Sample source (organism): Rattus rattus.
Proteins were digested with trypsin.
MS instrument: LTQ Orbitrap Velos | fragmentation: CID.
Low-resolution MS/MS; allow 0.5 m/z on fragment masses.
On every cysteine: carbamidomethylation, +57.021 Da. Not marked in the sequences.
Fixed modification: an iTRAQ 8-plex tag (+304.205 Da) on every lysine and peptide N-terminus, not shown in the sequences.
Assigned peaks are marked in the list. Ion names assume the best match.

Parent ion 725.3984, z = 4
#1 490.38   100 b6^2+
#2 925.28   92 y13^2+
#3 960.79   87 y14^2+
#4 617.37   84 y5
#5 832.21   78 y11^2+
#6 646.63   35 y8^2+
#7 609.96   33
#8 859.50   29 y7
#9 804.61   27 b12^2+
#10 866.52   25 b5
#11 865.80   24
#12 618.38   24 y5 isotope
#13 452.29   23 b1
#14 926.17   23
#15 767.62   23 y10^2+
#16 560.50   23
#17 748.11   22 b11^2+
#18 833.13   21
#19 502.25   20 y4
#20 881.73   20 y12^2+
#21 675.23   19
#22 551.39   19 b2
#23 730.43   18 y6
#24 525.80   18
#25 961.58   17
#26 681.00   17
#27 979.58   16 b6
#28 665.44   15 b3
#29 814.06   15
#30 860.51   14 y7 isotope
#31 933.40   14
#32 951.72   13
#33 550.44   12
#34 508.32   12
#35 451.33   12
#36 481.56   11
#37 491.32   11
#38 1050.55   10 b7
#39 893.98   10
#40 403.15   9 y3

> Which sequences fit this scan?
M[+15.9949]VNSNLASVEELKEIDVEVR (0.99)

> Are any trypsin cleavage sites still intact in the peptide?
It contains 1, located after K13.

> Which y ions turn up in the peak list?
y3, y4, y5, y6, y7, y8, y10, y11, y12, y13 and y14.

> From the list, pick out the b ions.
b1, b2, b3, b5, b6, b7, b11 and b12.